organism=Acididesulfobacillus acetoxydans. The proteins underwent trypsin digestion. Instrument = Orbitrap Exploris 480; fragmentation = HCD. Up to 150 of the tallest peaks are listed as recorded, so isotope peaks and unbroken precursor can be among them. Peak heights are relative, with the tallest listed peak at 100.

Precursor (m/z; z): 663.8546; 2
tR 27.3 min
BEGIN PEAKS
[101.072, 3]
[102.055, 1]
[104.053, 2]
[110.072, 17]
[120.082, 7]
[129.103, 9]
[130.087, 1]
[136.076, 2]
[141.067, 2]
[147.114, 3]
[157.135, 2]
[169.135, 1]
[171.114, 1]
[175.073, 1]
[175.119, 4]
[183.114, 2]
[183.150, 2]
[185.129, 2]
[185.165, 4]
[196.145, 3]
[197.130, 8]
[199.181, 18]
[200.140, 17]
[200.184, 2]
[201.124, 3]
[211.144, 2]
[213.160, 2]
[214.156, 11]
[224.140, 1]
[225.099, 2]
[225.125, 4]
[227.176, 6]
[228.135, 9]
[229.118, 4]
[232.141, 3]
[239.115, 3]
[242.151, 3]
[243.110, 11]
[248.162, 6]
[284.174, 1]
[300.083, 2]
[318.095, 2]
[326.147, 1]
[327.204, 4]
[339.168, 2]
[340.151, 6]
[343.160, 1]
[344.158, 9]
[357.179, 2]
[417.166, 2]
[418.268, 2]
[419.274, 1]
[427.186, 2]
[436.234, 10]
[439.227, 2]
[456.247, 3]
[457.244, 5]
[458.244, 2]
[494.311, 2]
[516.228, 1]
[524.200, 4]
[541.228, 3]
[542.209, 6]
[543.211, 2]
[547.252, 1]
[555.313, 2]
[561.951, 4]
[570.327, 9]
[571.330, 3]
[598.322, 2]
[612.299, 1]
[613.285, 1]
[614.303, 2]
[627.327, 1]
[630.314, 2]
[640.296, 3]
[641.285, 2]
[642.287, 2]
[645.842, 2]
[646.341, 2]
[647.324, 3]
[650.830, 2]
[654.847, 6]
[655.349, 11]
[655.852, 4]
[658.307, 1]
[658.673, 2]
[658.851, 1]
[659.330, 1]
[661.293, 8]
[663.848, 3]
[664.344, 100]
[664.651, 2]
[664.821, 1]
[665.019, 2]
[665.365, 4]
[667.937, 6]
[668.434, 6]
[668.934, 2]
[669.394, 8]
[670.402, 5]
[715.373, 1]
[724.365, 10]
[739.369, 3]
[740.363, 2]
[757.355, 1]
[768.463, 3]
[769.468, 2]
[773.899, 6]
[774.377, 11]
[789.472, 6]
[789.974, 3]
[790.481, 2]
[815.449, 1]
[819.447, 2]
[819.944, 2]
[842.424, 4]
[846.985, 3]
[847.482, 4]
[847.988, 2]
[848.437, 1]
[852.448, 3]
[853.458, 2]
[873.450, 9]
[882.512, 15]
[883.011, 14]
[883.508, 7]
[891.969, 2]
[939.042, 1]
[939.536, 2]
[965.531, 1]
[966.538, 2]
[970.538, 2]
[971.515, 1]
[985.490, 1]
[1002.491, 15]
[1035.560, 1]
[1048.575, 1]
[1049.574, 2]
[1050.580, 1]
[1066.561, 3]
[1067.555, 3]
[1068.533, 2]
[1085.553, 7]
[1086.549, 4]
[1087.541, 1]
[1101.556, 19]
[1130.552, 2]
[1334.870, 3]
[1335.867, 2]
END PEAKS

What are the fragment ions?
243.11 y2 +HS | 344.16 y3 +T | 457.24 y4 +L | 570.33 y5 +L | 669.39 y6 +V | 768.46 y7 +V | 1085.55 y10 +DSD | 242.15 b2 +QL | 357.18 b3 +D | 658.31 b6 +SDV | 225.10 y2-H2O | 326.15 y3-H2O | 439.23 y4-H2O | 224.14 b2-H2O | 225.13 b2-NH3 | 339.17 b3-H2O | 340.15 b3-NH3 | 427.19 b4-NH3 | 541.23 b5-H2O | 542.21 b5-NH3 | 640.30 b6-H2O | 641.29 b6-NH3 | 739.37 b7-H2O | 852.45 b8-H2O | 965.53 b9-H2O | 101.07 a1 | 214.16 a2 | 630.31 a6 | 654.85 p-H2O++ | 663.85 p++ | 300.08 int. DSD-H2O | 318.10 int. DSD | 417.17 int. DSDV | 110.07 imm(H) | 458.24 y4 M+1 | 543.21 b5-NH3 M+1 | 571.33 y5 M+1 | 642.29 b6-NH3 M+1 | 670.40 y6 M+1 | 769.47 y7 M+1 | 853.46 b8-H2O M+1 | 966.54 b9-H2O M+1 | 1086.55 y10 M+1

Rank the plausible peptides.
QLDSDVVLLTHS
Assignment confidence: secure, 99%
Runners-up: none
Likely interfering peptide: NIVEVINEADGR, 2+, precursor 664.85. Ions: 175.12 y1 | 228.14 b2 | 232.14 y2 | 327.20 b3 | 456.25 b4 | 547.25 y5 | 555.31 b5 | 661.29 y6 | 774.38 y7 | 873.45 y8 | 1002.49 y9 | 1101.56 y10